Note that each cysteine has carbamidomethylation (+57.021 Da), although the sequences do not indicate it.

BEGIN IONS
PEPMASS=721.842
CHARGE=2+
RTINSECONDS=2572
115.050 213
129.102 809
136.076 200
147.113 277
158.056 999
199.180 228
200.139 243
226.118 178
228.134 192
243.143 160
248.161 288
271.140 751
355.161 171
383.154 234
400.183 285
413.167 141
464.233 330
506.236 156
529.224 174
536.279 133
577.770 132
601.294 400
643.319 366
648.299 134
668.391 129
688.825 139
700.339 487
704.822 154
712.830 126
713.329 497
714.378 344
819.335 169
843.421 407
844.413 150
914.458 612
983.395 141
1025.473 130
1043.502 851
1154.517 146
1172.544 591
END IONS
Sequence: [+43.0058]-NLEEAELHSTEK
Probability: 98%
Modified residues: carbamylation on the N-terminus; Molecular formula: C59H95N17O25; Theoretical neutral mass: 1441.6685 Da; Intensity explained: 68%; Bonds covered: 9 of 11; Source protein: RecQ-like DNA helicase BLM (BLM, P54132); Location: 274-285; Species: Homo sapiens; Measured neutral mass: 1441.669 Da
Assigned peaks: 129.102 y1-H2O | 147.113 y1 | 158.056 b1 | 243.143 a2 | 271.140 b2 | 383.154 b3-NH3 | 400.183 b3 | 464.233 y4 | 529.224 b4 | 577.770 y10-H2O 2+ | 601.294 y5 | 643.319 y11 2+ | 712.830 prec-H2O 2+ | 713.329 prec-NH3 2+ | 714.378 y6 | 843.421 y7 | 914.458 y8 | 1043.502 y9 | 1172.544 y10

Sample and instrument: Sample origin: Homo sapiens. Sample conditions: strain: U2OS; treatment: untreated; time: 0 h; extract: His10-SUMO-2 conjugate purification (denaturing). Digestion: trypsin. Fragmented using HCD.